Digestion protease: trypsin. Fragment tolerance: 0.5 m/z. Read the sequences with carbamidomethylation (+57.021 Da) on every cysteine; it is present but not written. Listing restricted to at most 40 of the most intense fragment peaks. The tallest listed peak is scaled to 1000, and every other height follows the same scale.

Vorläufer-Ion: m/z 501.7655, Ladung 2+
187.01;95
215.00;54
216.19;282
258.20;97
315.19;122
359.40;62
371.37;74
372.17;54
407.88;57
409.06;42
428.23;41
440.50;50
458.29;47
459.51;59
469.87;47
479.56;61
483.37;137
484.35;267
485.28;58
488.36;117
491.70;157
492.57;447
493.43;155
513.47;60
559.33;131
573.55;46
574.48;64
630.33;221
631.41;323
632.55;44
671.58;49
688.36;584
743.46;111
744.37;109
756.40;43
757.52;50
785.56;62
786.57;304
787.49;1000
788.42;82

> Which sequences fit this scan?
SQVEAELAR
Estimated probability: 0.99

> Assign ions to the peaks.
787.49 y7+; 688.36 y6+; 492.57 precursor-H2O++; 216.19 b2+; 559.33 y5+; 315.19 b3+; 488.36 y4+; 788.42 y7+ 13C; 359.40 y3+; 757.52 b7+; 458.29 y8++

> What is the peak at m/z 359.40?
m/z: 359.40 | Ion: y3+ | Description: the last 3 residues (LAR), charge 1+

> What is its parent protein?
non-chaperonin molecular chaperone ATPase (M408DRAFT_329262, A0A0C2WRM4), residues 571 to 579.

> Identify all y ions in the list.
y3, y4, y5, y6, y7 and y8.

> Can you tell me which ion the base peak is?
The ion y7+ gives the peak at m/z 787.49; it corresponds to the last 7 residues (VEAELAR), charge 1+.